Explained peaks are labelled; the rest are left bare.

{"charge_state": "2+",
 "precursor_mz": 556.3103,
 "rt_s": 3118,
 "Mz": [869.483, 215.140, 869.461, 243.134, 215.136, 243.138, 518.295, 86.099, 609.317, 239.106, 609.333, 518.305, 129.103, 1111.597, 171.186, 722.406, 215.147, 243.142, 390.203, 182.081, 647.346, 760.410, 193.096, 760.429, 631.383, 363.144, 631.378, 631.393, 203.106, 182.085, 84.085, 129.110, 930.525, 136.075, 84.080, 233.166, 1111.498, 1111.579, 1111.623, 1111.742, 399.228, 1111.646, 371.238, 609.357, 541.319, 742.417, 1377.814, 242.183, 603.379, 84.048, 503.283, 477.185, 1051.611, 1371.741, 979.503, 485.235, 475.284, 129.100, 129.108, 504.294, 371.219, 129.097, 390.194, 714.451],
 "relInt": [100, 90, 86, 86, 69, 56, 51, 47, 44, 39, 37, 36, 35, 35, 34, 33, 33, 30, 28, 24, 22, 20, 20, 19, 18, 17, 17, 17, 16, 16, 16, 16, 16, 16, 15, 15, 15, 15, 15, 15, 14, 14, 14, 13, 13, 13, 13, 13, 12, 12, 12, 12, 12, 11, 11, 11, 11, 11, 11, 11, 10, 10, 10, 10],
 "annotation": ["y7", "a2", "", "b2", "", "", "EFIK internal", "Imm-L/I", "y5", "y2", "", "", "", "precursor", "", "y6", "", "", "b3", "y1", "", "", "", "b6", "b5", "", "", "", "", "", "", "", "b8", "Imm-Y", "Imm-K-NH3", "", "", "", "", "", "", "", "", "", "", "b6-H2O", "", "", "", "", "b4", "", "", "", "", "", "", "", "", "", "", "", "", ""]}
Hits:
#1 LEFIKEIGY (0.99)
Mass error: +8.9 ppm
Intensity explained: 42%
Cleavages seen: 7 of 8
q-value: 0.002
Organism: Homo sapiens
Residues whose order the peaks leave open: L1-E2

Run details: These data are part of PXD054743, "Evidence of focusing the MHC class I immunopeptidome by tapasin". Sample species: Homo sapiens. Recorded for this sample: strain: LCL 721.220; material: B-lymphoblast cell line; genotype: HLA-B*44:02 with tapasin; extract: MHC class I immunoaffinity purified peptides, acid eluted; fraction: 5. Digestion enzyme: none used. Instrument | TripleTOF 5600.